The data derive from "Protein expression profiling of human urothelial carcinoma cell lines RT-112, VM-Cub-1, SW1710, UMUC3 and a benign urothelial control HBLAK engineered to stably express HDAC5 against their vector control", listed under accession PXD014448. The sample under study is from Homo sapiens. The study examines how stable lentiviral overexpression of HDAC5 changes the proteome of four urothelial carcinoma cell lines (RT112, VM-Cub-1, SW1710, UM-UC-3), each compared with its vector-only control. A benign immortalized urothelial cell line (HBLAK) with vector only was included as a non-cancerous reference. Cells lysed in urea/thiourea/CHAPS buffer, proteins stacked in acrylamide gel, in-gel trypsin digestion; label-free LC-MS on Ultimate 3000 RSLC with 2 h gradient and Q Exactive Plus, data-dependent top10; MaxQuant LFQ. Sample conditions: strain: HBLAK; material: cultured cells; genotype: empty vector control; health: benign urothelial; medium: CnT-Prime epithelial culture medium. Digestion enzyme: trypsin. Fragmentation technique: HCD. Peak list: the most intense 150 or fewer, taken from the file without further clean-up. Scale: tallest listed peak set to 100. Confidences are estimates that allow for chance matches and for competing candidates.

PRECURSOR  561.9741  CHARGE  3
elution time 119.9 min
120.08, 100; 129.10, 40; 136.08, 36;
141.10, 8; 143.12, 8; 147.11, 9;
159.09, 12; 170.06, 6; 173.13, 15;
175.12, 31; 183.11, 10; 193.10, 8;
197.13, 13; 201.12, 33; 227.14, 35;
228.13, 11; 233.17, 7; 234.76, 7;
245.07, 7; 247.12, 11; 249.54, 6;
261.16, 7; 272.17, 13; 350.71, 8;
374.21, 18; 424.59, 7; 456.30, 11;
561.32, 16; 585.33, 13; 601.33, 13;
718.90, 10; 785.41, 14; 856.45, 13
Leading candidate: [Acetyl]-LAFLNVQAAEEALPR [0.85]
Error: +0.8 ppm
Matched intensity: 49%
Bond coverage: 9 of 14
Residues the ladder does not order: L1-A2, L4-N5, V6-Q7, A9-E10, A12-L13
Peaks accounted for:
immonium F	120.08
b2	227.14
y1	175.12
b3	374.21
y7	785.41
y2	272.17
y5	585.33
y8	856.45
b5	601.33
y4	456.30
internal-LN	228.13